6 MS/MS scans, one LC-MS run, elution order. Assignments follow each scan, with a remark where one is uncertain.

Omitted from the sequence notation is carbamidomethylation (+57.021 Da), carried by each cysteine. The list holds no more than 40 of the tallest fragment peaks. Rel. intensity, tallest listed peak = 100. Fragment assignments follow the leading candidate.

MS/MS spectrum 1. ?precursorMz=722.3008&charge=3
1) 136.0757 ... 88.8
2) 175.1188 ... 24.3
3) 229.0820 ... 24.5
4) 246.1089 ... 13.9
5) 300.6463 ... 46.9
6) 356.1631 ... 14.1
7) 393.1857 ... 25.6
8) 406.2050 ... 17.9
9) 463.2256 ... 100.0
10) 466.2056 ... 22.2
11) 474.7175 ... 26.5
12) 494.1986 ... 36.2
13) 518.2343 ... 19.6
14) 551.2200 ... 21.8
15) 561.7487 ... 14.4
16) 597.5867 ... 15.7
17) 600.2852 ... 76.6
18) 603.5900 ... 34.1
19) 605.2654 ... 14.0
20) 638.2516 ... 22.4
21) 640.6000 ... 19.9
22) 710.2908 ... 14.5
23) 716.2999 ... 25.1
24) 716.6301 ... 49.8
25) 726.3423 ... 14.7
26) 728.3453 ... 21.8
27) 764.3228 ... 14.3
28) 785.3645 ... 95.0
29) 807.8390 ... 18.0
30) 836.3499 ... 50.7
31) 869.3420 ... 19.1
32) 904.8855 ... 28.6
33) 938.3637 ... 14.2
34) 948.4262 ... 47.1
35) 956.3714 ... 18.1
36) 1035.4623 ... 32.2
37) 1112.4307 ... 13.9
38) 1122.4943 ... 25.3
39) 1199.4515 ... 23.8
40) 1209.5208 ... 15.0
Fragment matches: 136.08 is immonium Y; 175.12 is y(1); 229.08 is b(2); 300.65 is y(6)++; 356.16 is y(7)-NH3++; 393.19 is y(8)++; 406.21 is y(4); 463.23 is y(5); 466.21 is y(9)-NH3++; 474.72 is y(9)++; 494.20 is b(4); 518.23 is y(10)++; 551.22 is b(5); 561.75 is y(11)++; 600.29 is y(6); 603.59 is y(19)+++; 605.27 is y(12)++; 638.25 is b(6); 716.30 is precursor-H2O+++; 716.63 is precursor-NH3+++; 728.35 is y(7); 764.32 is y(16)++; 785.36 is y(8); 807.84 is y(17)++; 836.35 is y(18)++; 869.34 is b(9); 904.89 is y(19)++; 938.36 is b(10)-H2O; 948.43 is y(9); 956.37 is b(10); 1035.46 is y(10); 1112.43 is b(12)-H2O; 1122.49 is y(11); 1199.45 is b(13)-H2O; 1209.52 is y(12)
Possible sequences: {"(+42.01)-GEQHGSSSGSSSSYGQHGSGSR": 0.90}
Protein match: Hornerin (HRNR, Q86YZ3)

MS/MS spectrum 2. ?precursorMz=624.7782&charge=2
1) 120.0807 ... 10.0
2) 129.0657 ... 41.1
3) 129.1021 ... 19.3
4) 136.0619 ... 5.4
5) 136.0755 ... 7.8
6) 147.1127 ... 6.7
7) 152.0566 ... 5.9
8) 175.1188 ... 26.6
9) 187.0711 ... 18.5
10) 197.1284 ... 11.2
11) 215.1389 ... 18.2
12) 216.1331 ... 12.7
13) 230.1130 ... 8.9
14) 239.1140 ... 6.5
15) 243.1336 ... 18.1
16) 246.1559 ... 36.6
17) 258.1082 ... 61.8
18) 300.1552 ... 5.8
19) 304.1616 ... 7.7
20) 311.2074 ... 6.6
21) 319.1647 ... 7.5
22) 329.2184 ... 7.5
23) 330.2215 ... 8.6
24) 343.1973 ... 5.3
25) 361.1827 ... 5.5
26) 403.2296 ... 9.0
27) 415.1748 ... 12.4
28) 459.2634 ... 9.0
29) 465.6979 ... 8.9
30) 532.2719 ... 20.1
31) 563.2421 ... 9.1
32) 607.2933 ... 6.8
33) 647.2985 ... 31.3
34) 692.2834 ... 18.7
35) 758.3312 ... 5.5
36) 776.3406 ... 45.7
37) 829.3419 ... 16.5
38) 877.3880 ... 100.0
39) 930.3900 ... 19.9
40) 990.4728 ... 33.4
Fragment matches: 136.08 is immonium Y; 175.12 is y(1); 246.16 is y(2); 319.16 is b(2); 361.18 is y(3); 415.17 is y(7)++; 465.70 is y(8)++; 563.24 is y(5); 692.28 is y(6); 829.34 is y(7); 930.39 is y(8)
Possible sequences: {"(+42.01)-YITHESDDAR": 0.80}

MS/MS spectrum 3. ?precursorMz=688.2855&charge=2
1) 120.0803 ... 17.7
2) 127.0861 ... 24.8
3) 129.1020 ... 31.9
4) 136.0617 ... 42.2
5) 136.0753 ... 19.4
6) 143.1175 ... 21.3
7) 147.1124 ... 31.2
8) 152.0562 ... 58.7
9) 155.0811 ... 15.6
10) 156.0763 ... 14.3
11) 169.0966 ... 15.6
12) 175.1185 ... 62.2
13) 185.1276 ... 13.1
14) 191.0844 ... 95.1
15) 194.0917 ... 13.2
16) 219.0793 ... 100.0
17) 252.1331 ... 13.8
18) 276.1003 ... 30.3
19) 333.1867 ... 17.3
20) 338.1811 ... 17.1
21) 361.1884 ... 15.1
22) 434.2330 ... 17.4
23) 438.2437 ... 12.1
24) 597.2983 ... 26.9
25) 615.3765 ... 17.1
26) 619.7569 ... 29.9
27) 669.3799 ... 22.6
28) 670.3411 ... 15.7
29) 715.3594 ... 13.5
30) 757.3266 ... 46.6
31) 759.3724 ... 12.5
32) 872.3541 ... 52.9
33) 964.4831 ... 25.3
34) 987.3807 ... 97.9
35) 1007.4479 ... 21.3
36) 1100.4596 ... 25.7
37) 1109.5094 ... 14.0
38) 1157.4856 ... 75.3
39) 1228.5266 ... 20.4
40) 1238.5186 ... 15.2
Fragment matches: 136.08 is immonium Y; 155.08 is b(2)-CH4SO; 175.12 is y(1); 191.08 is a(2); 219.08 is b(2); 276.10 is b(3); 333.19 is y(3); 434.23 is y(4); 597.30 is y(5); 757.33 is y(6); 872.35 is y(7); 987.38 is y(8); 1100.46 is y(9); 1157.49 is y(10); 1228.53 is y(11)
Possible sequences: {"M(+15.99)AGIDDCYTSAR": 0.99}
Protein match: Small ribosomal subunit protein uS5 (RPS2, P15880)
Cleavage: one end was not made by the enzyme

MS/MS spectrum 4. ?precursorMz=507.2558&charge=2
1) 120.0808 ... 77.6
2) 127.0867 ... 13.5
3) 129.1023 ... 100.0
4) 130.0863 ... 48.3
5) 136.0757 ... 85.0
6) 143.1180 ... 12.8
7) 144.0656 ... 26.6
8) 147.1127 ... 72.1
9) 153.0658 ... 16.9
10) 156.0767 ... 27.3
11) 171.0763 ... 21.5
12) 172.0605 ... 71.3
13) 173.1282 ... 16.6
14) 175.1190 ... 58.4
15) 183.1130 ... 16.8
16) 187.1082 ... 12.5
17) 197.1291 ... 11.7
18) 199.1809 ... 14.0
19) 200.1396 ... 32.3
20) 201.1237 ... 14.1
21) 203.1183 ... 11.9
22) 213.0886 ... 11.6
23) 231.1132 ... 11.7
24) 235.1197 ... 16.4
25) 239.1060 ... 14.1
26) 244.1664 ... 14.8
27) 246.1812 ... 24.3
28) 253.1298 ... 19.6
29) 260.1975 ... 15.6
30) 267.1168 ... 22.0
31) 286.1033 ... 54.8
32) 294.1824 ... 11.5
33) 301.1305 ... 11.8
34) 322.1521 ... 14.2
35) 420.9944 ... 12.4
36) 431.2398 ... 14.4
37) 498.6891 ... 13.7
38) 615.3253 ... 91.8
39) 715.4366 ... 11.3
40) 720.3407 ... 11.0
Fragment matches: 120.08 is immonium F; 129.10 is y(1)-H2O; 130.09 is y(1)-NH3; 144.07 is a(1); 147.11 is y(1); 172.06 is b(1); 286.10 is b(2); 294.18 is y(2); 322.15 is internal PSH; 431.24 is y(3); 615.33 is y(5)
Possible sequences: {"(+42.01)-ENLPSHFK": 0.90}
Protein match: Phosphatidylinositol 5-phosphate 4-kinase type-2 gamma (PIP4K2C, Q8TBX8)

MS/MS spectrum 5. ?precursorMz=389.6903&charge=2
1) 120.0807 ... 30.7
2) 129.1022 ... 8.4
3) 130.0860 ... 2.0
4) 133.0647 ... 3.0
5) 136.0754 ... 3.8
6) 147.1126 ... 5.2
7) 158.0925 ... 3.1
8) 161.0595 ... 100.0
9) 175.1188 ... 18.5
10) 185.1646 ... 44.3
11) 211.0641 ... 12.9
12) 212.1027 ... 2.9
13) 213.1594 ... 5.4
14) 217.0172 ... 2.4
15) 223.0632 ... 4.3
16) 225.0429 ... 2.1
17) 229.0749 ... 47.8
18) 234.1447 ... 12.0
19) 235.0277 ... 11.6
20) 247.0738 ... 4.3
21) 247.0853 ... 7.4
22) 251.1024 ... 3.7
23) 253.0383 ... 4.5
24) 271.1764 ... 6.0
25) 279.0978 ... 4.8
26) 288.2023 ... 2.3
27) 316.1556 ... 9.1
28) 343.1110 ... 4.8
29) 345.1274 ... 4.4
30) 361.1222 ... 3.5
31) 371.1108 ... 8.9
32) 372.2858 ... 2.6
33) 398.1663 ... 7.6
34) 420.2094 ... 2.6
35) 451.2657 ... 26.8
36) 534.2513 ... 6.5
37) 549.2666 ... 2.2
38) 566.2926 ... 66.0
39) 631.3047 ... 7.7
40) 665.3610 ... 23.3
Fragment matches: 120.08 is immonium F; 129.10 is y(1)-H2O; 130.09 is y(1)-NH3; 147.11 is y(1); 234.14 is y(2); 316.16 is y(6)++; 420.21 is y(4); 534.25 is y(5); 631.30 is y(6)
Possible sequences: {"FPNADSK": 0.85}
Protein match: Mitogen-activated protein kinase 1 (MAPK1, P28482)
Cleavage: one end was not made by the enzyme

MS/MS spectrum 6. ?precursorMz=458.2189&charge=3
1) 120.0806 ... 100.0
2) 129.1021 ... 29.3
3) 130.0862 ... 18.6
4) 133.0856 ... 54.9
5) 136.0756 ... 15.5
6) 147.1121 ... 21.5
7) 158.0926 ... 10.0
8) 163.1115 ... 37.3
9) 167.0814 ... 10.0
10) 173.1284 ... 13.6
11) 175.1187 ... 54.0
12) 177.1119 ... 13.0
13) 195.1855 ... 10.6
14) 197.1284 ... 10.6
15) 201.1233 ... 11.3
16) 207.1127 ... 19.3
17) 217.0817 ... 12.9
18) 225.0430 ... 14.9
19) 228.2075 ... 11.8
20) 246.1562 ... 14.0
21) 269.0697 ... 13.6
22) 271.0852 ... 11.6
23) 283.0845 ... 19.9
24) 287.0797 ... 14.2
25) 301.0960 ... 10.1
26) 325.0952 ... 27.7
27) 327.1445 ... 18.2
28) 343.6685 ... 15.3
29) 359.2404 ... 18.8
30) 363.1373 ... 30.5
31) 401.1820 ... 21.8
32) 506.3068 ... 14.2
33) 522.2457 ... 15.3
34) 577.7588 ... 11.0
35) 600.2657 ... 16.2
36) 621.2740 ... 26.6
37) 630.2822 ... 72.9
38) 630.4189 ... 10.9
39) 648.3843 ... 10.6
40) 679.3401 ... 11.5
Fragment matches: 120.08 is immonium F; 158.09 is y(1)-NH3; 173.13 is a(2); 175.12 is y(1); 201.12 is b(2); 217.08 is internal SE; 246.16 is y(2); 359.24 is y(3); 401.18 is y(7)++; 506.31 is y(4); 522.25 is y(9)++; 577.76 is y(10)-H2O++; 621.27 is y(11)-H2O++; 630.28 is y(11)++; 648.38 is y(6)
Possible sequences: {"ISEIEDAAFLAR plus a calcium ion in place of two protons (+37.947 Da), site not determined": 0.90}

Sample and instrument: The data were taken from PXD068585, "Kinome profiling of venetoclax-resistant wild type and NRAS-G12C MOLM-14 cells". Organism(s): Homo sapiens. The study asks how acute myeloid leukemia cells become resistant to venetoclax and gilteritinib, with RAS pathway stimulation as the suspected cause. Kinome profiling by multiplexed kinase inhibitor bead enrichment compared MOLM-14 cells with wild type or G12C-mutant NRAS, either treatment-naive or venetoclax resistant. Conditions of this sample: strain: MOLM-14; material: cells; genotype: NRAS G12C; extract: multiplexed kinase inhibitor bead enrichment. The proteins were cleaved with trypsin. Spectra were recorded on Q Exactive HF using HCD fragmentation.